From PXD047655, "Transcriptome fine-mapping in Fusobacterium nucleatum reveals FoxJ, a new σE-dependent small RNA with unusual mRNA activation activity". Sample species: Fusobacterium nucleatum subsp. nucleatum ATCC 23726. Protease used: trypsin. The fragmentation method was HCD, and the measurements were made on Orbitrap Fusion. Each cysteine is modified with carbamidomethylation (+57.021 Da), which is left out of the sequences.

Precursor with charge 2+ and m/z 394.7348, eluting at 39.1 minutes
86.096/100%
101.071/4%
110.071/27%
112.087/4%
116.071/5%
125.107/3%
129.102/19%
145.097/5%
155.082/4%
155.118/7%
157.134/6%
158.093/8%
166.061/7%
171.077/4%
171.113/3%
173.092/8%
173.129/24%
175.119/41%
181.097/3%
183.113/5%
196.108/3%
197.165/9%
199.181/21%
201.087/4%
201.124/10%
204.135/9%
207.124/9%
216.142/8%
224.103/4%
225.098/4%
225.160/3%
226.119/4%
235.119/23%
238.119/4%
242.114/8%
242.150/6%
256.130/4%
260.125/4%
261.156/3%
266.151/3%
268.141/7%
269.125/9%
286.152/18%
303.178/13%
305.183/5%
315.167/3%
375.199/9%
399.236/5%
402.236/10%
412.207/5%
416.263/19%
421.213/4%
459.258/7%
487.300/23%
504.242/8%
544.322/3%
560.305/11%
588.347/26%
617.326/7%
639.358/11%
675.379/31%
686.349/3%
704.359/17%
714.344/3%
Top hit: LSTALQR, tentative, 50%; LSTAIQR, tentative, 50%
Mass alone cannot separate the I and L versions.
Annotation (top candidate):
86.096/100% "immonium L/I"
101.071/4% "immonium Q"
110.071/27% "unassigned"
112.087/4% "immonium R-NH3"
116.071/5% "unassigned"
125.107/3% "unassigned"
129.102/19% "unassigned"
145.097/5% "int. TA-CO"
155.082/4% "int. TA-H2O"
155.118/7% "unassigned"
157.134/6% "unassigned"
158.093/8% "y1-NH3"
166.061/7% "unassigned"
171.077/4% "unassigned"
171.113/3% "unassigned"
173.092/8% "int. TA"
173.129/24% "a2"
175.119/41% "y1"
181.097/3% "unassigned"
183.113/5% "b2-H2O"
196.108/3% "unassigned"
197.165/9% "unassigned"
199.181/21% "unassigned"
201.087/4% "unassigned"
201.124/10% "b2"
204.135/9% "unassigned"
207.124/9% "unassigned"
216.142/8% "unassigned"
224.103/4% "unassigned"
225.098/4% "unassigned"
225.160/3% "unassigned"
226.119/4% "unassigned"
235.119/23% "unassigned"
238.119/4% "unassigned"
242.114/8% "int. STA-H2O"
242.150/6% "int. LQ"
256.130/4% "unassigned"
260.125/4% "int. STA"
261.156/3% "unassigned"
266.151/3% "unassigned"
268.141/7% "unassigned"
269.125/9% "unassigned"
286.152/18% "y2-NH3"
303.178/13% "y2"
305.183/5% "unassigned"
315.167/3% "unassigned"
375.199/9% "unassigned"
399.236/5% "y3-NH3"
402.236/10% "unassigned"
412.207/5% "unassigned"
416.263/19% "y3"
421.213/4% "unassigned"
459.258/7% "unassigned"
487.300/23% "y4"
504.242/8% "unassigned"
544.322/3% "unassigned"
560.305/11% "unassigned"
588.347/26% "y5"
617.326/7% "unassigned"
639.358/11% "unassigned"
675.379/31% "y6"
686.349/3% "unassigned"
704.359/17% "unassigned"
714.344/3% "unassigned"
Another precursor seems to contribute: LITGPTGK (2+), giving 204.135: y2 | 305.183: y3 | 402.236: y4 | 459.258: y5 | 560.305: y6